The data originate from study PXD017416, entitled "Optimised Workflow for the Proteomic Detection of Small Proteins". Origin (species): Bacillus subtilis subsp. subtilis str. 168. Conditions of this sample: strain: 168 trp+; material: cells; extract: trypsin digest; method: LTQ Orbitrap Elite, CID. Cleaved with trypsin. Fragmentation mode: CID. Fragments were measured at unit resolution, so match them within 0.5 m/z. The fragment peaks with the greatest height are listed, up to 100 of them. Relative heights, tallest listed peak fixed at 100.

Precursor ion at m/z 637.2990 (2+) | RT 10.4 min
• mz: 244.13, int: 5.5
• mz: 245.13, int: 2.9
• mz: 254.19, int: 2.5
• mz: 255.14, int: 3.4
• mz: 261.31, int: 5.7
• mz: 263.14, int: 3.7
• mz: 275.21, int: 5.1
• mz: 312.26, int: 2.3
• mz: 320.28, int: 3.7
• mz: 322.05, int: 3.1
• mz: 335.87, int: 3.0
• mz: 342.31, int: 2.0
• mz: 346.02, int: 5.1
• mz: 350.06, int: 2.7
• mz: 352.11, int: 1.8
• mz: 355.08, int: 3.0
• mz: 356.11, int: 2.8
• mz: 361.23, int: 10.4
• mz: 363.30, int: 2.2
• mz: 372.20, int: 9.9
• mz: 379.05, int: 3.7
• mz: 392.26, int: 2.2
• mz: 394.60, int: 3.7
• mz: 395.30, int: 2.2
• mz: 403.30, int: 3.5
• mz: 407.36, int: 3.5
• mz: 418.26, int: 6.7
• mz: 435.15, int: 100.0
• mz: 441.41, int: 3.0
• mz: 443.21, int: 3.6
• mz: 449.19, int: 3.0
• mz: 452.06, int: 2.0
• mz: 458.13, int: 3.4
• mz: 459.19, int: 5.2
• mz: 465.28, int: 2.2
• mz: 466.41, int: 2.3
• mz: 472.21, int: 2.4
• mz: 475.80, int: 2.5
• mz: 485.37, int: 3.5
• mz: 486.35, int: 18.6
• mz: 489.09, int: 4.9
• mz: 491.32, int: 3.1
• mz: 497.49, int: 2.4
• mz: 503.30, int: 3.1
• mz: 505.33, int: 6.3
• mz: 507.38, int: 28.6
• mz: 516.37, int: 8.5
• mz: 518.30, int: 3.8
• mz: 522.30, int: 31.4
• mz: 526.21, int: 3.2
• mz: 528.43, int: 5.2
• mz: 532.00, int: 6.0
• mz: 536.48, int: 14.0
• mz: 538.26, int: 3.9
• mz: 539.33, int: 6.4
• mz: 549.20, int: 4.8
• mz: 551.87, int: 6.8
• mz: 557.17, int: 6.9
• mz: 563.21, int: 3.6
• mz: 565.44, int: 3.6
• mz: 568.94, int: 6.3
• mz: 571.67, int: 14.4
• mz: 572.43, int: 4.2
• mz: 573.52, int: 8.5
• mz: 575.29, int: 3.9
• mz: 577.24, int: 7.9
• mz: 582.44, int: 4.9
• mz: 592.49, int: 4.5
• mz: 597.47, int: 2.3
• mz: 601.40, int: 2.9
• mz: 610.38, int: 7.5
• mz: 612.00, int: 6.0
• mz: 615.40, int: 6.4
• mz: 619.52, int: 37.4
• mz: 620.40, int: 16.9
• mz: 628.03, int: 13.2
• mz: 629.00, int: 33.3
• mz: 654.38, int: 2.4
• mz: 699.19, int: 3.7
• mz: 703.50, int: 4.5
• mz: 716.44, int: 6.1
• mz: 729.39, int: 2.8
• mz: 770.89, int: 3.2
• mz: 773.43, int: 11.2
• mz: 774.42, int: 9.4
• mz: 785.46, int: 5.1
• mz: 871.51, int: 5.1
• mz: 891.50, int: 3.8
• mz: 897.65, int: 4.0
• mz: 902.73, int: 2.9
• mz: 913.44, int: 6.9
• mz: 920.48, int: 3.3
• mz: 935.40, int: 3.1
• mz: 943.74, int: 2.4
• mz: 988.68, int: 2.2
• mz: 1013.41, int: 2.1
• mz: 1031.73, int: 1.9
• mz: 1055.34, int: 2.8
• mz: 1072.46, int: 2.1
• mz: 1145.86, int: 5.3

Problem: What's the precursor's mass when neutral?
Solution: First m/z − 1.00728, then × 2: 1272.583 Da.

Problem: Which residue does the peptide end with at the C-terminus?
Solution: R = arginine.

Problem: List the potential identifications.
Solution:
* NEQEHFKGER, 0.90

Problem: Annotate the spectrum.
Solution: 628.03: prec-H2O(2+), 773.43: y6, 361.23: y3, 372.20: b3, 913.44: b7, 244.13: b2, 785.46: b6, 355.08: b3-NH3

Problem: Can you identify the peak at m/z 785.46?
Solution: m/z 785.46: b6, the first 6 residues (NEQEHF), charge 1+.